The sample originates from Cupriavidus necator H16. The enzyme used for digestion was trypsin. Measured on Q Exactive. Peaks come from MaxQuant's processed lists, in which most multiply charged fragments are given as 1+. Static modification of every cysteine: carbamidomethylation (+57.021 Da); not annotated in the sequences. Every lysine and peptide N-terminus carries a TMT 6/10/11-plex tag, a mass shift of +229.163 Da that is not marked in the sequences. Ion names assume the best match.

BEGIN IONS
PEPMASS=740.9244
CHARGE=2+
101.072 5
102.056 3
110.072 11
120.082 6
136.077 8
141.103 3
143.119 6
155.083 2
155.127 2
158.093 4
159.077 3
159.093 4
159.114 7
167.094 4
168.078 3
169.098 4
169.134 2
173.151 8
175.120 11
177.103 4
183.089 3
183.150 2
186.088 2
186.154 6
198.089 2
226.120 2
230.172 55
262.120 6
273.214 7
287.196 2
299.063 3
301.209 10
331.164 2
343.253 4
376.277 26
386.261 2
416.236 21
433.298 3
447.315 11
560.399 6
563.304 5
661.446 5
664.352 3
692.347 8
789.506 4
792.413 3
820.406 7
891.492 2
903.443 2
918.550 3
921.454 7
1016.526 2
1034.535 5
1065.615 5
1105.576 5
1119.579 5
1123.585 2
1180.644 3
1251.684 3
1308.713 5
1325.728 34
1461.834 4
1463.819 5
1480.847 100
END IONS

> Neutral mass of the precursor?
1479.834 Da, calculated as (m/z − 1.00728) × 2.

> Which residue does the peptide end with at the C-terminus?
K (lysine).

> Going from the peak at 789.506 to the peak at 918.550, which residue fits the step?
The gap amounts to 129.044; the matching residue is glutamate (E) at residue mass 129.043.

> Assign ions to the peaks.
ion	m/z
y1	376.277
y2	447.315
y3	560.399
y4	661.446
y5	789.506
y6	918.550
y7	1065.615
y8	1180.644
b1	301.209
b2	416.236
b3	563.304
b4	692.347
b5	820.406
b6	921.454
b7	1034.535
b8	1105.576
b6-H2O	903.443
b7-H2O	1016.526
a1	273.214
a4	664.352
a5	792.413
precursor	1480.847
Q immonium	101.072
E immonium	102.056
F immonium	120.082
whole tag	230.172

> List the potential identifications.
ADFEQTLAK
Confidence: 0.99

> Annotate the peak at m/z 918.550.
m/z 918.550: y6, the last 6 residues (EQTLAK), charge 1+.